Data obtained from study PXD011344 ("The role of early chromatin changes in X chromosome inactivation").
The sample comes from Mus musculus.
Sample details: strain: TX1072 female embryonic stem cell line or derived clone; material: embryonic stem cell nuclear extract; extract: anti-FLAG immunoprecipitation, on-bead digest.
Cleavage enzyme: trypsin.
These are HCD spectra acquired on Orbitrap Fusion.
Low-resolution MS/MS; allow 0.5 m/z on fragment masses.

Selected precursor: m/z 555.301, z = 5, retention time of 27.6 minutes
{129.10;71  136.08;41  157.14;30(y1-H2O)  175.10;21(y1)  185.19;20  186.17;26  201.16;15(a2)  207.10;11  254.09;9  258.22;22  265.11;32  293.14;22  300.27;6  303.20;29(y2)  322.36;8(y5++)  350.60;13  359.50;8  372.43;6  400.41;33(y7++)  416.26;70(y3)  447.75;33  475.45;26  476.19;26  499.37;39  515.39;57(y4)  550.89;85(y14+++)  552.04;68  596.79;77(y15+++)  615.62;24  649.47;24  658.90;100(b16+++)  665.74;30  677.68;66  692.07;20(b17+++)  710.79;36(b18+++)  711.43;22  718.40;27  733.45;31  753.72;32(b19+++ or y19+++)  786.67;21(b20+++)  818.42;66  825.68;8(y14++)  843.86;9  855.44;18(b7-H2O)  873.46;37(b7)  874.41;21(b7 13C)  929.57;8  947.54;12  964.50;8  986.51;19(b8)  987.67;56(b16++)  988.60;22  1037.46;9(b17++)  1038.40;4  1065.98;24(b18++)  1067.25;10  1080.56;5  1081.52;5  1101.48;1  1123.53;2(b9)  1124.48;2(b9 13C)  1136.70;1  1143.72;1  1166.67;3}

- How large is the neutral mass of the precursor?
  With 1.00728 as the proton mass, (m/z − 1.00728) × 5 = 2771.469 Da.

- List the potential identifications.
  LDRETEELHHDRVTLEVGKVIQR - 0.99

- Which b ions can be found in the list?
  b7, b8, b9, b16, b17, b18 and b20.

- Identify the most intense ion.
  m/z: 658.90 | Ion: b16+++ | Description: the first 16 residues (LDRETEELHHDRVTLE), charge 3+